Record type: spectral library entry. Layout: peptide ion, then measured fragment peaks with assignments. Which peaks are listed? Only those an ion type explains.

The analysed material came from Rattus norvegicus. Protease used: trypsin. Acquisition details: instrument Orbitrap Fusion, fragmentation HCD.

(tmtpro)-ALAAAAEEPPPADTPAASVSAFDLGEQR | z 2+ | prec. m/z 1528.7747
1. m/z 158.092, y 4, annotation y1-NH3
2. m/z 167.118, y 2, annotation int PP-CO
3. m/z 169.097, y 3, annotation int PA
4. m/z 171.113, y 2, annotation int LG
5. m/z 175.119, y 15, annotation y1
6. m/z 195.113, y 3, annotation int PP
7. m/z 227.103, y 2, annotation int EP
8. m/z 240.134, y 3, annotation int PAA
9. m/z 266.150, y 4, annotation int PPA
10. m/z 284.124, y 4, annotation int PAD
11. m/z 286.151, y 6, annotation y2-NH3
12. m/z 303.177, y 26, annotation y2
13. m/z 305.214, y 21, annotation whole tag
14. m/z 327.166, y 3, annotation int PAAS
15. m/z 327.203, y 3, annotation int LAAA
16. m/z 348.256, y 22, annotation a1
17. m/z 363.202, y 5, annotation int PPPA
18. m/z 376.251, y 99, annotation b1
19. m/z 381.177, y 10, annotation int PPAD
20. m/z 428.212, y 2, annotation int LGEQ
21. m/z 432.222, y 4, annotation y3
22. m/z 461.340, y 9, annotation a2
23. m/z 472.215, y 2, annotation y4-NH3
24. m/z 478.229, y 14, annotation int PPPAD
25. m/z 482.224, y 4, annotation int PPADT
26. m/z 489.241, y 10, annotation y4
27. m/z 489.335, y 85, annotation b2
28. m/z 532.377, y 8, annotation a3
29. m/z 560.372, y 94, annotation b3
30. m/z 579.277, y 3, annotation int PPPADT
31. m/z 585.299, y 3, annotation y5-NH3
32. m/z 602.325, y 83, annotation y5
33. m/z 603.414, y 10, annotation a4
34. m/z 631.409, y 100, annotation b4
35. m/z 674.451, y 7, annotation a5
36. m/z 700.325, y 3, annotation y6-NH3
37. m/z 702.446, y 84, annotation b5
38. m/z 717.352, y 8, annotation y6
39. m/z 745.490, y 4, annotation a6
40. m/z 773.484, y 50, annotation b6
41. m/z 864.419, y 6, annotation y7
42. m/z 874.530, y 8, annotation a7
43. m/z 902.525, y 59, annotation b7
44. m/z 935.458, y 6, annotation y8
45. m/z 956.466, y 2, annotation y19-NH3²⁺
46. m/z 964.970, y 15, annotation y19²⁺
47. m/z 965.471, y 22, annotation y19²⁺ M+1
48. m/z 1003.574, y 8, annotation a8
49. m/z 1013.497, y 9, annotation y20²⁺
50. m/z 1013.555, y 3, annotation b8-H2O
51. m/z 1022.488, y 13, annotation y9
52. m/z 1031.568, y 54, annotation b8
53. m/z 1121.558, y 4, annotation y10
54. m/z 1128.623, y 5, annotation b9
55. m/z 1208.590, y 7, annotation y11
56. m/z 1447.715, y 13, annotation y14
57. m/z 1448.719, y 16, annotation y14 M+1
58. m/z 1548.765, y 12, annotation y15
59. m/z 1549.768, y 18, annotation y15 M+1
60. m/z 1663.796, y 2, annotation y16
61. m/z 1664.800, y 3, annotation y16 M+1
62. m/z 1831.890, y 4, annotation y18
63. m/z 1832.883, y 5, annotation y18 M+1
64. m/z 1928.937, y 5, annotation y19
Probability: 99%

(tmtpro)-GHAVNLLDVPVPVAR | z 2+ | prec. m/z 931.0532
1. m/z 158.093, y 3, annotation y1-NH3
2. m/z 169.134, y 11, annotation int VP-CO
3. m/z 175.119, y 22, annotation y1
4. m/z 197.128, y 10, annotation int VP
5. m/z 209.103, y 3, annotation int HA
6. m/z 229.130, y 5, annotation y2-NH3
7. m/z 246.156, y 5, annotation y2
8. m/z 268.166, y 7, annotation int PVA
9. m/z 305.214, y 18, annotation whole tag
10. m/z 334.241, y 3, annotation a1
11. m/z 362.236, y 21, annotation b1
12. m/z 393.250, y 3, annotation int VPVP
13. m/z 425.251, y 19, annotation y4-NH3
14. m/z 442.277, y 18, annotation y4
15. m/z 471.300, y 11, annotation a2
16. m/z 499.295, y 31, annotation b2
17. m/z 542.337, y 8, annotation a3
18. m/z 562.823, y 14, annotation b8²⁺
19. m/z 563.324, y 16, annotation b8²⁺ M+1
20. m/z 570.332, y 27, annotation b3
21. m/z 638.398, y 23, annotation y6
22. m/z 641.405, y 5, annotation a4
23. m/z 669.400, y 16, annotation b4
24. m/z 737.467, y 100, annotation y7
25. m/z 755.448, y 2, annotation a5
26. m/z 783.443, y 10, annotation b5
27. m/z 852.493, y 9, annotation y8
28. m/z 896.528, y 6, annotation b6
29. m/z 922.547, y 6, annotation precursor-NH3²⁺
30. m/z 965.579, y 4, annotation y9
31. m/z 1009.611, y 5, annotation b7
32. m/z 1010.614, y 6, annotation b7 M+1
33. m/z 1078.663, y 4, annotation y10
34. m/z 1124.638, y 15, annotation b8
35. m/z 1192.704, y 7, annotation y11
36. m/z 1223.703, y 3, annotation b9
37. m/z 1224.710, y 5, annotation b9 M+1
38. m/z 1291.774, y 4, annotation y12
39. m/z 1362.808, y 4, annotation y13
Probability: 99%